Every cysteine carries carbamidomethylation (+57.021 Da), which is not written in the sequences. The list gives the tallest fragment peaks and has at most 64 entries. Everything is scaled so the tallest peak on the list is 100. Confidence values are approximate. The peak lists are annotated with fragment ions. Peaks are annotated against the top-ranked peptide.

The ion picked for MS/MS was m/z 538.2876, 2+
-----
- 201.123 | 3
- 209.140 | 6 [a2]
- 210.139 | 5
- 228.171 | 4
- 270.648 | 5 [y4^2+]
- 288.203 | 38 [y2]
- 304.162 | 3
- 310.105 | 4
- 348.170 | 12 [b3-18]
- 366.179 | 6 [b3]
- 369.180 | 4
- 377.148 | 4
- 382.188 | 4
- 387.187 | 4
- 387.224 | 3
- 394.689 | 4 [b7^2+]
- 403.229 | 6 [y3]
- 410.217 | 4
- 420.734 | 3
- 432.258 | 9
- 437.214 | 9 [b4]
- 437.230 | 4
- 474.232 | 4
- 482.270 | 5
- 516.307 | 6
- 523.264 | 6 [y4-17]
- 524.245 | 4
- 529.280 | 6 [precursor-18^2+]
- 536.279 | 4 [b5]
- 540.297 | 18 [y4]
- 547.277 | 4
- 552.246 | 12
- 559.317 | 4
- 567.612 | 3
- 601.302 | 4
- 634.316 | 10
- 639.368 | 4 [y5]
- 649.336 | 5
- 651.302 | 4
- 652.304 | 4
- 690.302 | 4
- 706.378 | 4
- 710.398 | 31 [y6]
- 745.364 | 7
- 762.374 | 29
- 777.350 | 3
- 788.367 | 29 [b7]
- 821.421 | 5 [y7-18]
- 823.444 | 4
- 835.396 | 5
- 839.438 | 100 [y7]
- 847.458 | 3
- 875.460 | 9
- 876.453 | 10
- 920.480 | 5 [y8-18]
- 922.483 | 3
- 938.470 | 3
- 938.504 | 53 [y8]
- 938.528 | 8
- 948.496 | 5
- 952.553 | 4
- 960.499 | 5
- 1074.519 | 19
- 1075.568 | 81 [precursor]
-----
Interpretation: HVEAVHDIR
Confidence: 99%
Error: +3.3 ppm

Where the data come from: Species of origin: Adineta vaga. Experimental condition: material: whole animal soluble protein extract. The digesting enzyme was trypsin. What were the spectra measured on? timsTOF Pro.